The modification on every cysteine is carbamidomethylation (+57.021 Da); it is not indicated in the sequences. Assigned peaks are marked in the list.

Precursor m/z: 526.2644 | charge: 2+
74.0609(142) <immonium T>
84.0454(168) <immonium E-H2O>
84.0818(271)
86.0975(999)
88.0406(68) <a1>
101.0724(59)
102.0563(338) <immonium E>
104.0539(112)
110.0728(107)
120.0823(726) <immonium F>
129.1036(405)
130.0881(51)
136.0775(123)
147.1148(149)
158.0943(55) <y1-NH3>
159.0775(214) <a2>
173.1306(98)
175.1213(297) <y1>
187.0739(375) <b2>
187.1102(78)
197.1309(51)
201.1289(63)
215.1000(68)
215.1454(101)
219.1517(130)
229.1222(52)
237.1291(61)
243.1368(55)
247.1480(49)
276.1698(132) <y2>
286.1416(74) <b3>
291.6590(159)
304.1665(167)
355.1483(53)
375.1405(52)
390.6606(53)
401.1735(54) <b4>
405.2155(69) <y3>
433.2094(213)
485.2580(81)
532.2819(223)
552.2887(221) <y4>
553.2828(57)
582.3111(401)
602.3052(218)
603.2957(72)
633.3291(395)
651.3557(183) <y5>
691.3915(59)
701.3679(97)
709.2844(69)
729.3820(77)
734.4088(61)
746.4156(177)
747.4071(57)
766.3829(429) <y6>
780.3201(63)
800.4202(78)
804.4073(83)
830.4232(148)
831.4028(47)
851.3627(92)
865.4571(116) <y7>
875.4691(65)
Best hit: DAVDVFETR
Confidence: secure
Runners-up: none in contention
Calculated monoisotopic mass: 1050.4982 Da | Mass error: +15.3 ppm | Explained intensity: 36% | Cleavages seen: 7 of 8 | Protein match: Nucleoporin p58/p45 (NUP58, Q9BVL2) | Measured neutral mass: 1050.514 Da | Order not fixed by the main ion series: D1-A2

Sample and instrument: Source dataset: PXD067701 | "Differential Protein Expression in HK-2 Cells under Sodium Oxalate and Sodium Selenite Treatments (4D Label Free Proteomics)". The material is from Homo sapiens. Sample details: strain: HK-2; material: cells; treatment: sodium oxalate. The digestion used trypsin. Mass spectrometer: Q Exactive. Fragmentation method: HCD.